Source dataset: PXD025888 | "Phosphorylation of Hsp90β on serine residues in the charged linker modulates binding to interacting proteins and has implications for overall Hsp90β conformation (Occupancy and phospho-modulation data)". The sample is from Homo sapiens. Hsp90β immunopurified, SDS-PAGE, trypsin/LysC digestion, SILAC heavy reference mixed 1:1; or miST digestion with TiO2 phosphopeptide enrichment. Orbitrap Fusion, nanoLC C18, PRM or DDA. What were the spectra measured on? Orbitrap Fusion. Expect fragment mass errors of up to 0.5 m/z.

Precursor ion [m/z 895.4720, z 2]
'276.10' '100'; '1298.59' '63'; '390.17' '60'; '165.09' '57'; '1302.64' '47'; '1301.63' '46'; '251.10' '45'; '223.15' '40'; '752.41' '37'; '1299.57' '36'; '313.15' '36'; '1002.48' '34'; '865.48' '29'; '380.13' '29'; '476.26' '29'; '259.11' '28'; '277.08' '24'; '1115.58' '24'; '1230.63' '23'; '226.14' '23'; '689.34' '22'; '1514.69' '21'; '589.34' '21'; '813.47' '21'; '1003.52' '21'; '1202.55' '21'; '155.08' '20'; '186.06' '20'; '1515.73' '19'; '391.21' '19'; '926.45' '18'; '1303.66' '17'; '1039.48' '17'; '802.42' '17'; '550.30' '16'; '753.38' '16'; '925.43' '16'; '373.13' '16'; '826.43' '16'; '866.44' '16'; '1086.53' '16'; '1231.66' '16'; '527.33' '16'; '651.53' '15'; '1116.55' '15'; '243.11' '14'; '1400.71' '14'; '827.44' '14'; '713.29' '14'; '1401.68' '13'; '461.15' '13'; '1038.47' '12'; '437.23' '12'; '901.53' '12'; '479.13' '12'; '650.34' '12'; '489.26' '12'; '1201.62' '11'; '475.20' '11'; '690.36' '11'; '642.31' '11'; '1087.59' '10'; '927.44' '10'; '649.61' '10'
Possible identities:
  FQNVADLHLYLYSAK[+8.0142] [99%]
Modified residues: a heavy SILAC label on K15
Formula: C78[13C]6H124N18[15N]2O23
Precursor mass error: +0.2 ppm
Backbone bonds with an ion: 13 of 14
Observed mass: 1788.929 Da
Order taken from the database: F1-Q2
Fragment matches: 155.08 (y1), 226.14 (y2), 259.11 (b2-NH3), 276.10 (b2), 313.15 (y3), 373.13 (b3-NH3), 390.17 (b3), 391.21 (b3 isotope), 461.15 (a4), 476.26 (y4), 489.26 (b4), 589.34 (y5), 651.53 (y11++), 752.41 (y6), 753.38 (y6 isotope), 865.48 (y7), 866.44 (y7 isotope), 925.43 (b8), 1002.48 (y8), 1003.52 (y8 isotope), 1038.47 (b9), 1115.58 (y9), 1116.55 (y9 isotope), 1201.62 (b10), 1230.63 (y10), 1231.66 (y10 isotope), 1301.63 (y11), 1302.64 (y11 isotope), 1400.71 (y12), 1401.68 (y12 isotope), 1514.69 (y13), 1515.73 (y13 isotope)